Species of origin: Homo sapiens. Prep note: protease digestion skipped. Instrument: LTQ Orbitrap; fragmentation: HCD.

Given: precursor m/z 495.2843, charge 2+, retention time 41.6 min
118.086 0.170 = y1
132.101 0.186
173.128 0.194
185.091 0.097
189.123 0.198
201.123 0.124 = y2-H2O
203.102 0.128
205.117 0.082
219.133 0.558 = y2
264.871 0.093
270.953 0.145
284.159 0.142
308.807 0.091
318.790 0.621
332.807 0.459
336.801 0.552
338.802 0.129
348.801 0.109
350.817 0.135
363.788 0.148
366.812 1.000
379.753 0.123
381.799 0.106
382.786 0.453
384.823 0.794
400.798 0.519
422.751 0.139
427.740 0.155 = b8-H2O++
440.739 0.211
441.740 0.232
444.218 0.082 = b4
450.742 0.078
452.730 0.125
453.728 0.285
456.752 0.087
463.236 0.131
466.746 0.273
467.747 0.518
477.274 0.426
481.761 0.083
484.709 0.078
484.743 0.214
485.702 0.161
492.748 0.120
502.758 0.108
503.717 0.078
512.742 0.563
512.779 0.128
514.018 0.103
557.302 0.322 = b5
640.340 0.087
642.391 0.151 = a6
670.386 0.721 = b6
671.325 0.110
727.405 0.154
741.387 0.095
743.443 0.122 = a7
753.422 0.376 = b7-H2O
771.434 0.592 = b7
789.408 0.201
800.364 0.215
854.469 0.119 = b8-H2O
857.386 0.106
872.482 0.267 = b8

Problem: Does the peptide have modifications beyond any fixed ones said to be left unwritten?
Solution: No reportable modification.

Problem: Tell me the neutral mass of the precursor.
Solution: Neutral mass = 2 × (m/z − 1.00728) = 988.554 Da.

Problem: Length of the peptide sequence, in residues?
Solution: 9 amino acid residues.

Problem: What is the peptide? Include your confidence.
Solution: ARSELLTTV, 0.99